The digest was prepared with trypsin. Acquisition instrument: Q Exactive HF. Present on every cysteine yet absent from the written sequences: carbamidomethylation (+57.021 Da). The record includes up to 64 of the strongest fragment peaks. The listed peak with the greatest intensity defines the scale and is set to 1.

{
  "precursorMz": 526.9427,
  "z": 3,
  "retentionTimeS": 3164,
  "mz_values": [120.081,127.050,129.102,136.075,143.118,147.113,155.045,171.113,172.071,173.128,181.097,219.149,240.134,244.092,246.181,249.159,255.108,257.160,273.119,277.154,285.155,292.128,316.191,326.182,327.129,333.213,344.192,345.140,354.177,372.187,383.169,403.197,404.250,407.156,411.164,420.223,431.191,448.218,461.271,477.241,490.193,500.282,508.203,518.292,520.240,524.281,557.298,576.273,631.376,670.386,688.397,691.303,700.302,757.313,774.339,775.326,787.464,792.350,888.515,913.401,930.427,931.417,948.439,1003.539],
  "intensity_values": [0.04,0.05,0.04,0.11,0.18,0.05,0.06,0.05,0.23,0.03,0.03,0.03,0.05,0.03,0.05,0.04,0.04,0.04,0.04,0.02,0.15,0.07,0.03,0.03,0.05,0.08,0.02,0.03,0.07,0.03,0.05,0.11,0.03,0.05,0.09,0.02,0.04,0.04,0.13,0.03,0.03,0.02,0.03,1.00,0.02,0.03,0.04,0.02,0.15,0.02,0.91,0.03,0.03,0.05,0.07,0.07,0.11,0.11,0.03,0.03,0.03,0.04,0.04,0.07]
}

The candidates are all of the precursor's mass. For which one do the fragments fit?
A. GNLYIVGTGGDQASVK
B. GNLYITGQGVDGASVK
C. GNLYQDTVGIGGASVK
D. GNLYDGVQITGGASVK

Best fit: C

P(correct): 99%
What each peak is: y1 = 147.113 | y2 = 246.181 | y3 = 333.213 | y4 = 404.250 | y5 = 461.271 | y6 = 518.292 | y7 = 631.376 | y7++ = 316.191 | y8 = 688.397 | y9 = 787.464 | y10 = 888.515 | y11 = 1003.539 | b2 = 172.071 | b3 = 285.155 | b4 = 448.218 | b5 = 576.273 | b6 = 691.303 | b7 = 792.350 | b9 = 948.439 | y1-H2O = 129.102 | y6-H2O = 500.282 | y8-H2O = 670.386 | y12-H2O++ = 557.298 | b2-NH3 = 155.045 | b4-NH3 = 431.191 | b7-H2O = 774.339 | b7-NH3 = 775.326 | b9-H2O = 930.427 | b9-NH3 = 931.417 | a3 = 257.160 | a4 = 420.223 | internal-GI-CO = 143.118 | internal-GI = 171.113 | internal-QD = 244.092 | internal-LY-CO = 249.159 | internal-GGAS = 273.119 | internal-LY = 277.154 | internal-YQ = 292.128 | internal-QDT-H2O = 327.129 | internal-QDT = 345.140 | internal-YQD = 407.156 | internal-YQDT = 508.203 | internal-LYQD = 520.240 | immonium Y = 136.075